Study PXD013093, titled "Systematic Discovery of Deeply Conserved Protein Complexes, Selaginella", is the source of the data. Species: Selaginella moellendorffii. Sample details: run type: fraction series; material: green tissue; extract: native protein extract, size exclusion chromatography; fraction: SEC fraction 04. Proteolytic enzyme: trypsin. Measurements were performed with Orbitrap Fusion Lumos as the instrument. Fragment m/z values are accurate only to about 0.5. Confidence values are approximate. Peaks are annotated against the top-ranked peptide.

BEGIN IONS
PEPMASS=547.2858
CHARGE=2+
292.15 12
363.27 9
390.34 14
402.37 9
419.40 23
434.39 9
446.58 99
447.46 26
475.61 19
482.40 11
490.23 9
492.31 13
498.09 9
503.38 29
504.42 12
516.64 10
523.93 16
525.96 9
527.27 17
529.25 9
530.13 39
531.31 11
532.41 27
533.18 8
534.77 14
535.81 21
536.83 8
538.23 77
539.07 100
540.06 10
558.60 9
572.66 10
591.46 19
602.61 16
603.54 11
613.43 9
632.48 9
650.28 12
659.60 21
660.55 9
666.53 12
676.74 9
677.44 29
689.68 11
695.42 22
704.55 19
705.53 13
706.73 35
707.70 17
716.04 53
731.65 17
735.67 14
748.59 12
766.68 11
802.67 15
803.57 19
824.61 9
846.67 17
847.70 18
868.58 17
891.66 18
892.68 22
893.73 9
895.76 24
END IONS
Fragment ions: y3 +TNR = 390.34, y4 +L = 503.38, y5 +V = 602.61, y6 +E = 731.65, y7 +A = 802.67, b3 +SGF = 292.15, b4 +A = 363.27, b5 +E = 492.31, b6 +V = 591.46, b7 +L = 704.55, prec-H2O++ = 538.23, y4 iso1 = 504.42
Top candidate: SGFAEVLTNR - 99%
Chemical formula: C47H76N14O16; Calculated mass: 1092.5564 Da; Precursor error: +0.6 ppm; Share of listed intensity explained: 20%; Cleavages seen: 5 of 9; Protein's organism: Selaginella moellendorffii; Observed mass: 1092.557 Da; Stretches of unproven order: S1-F3, T8-R10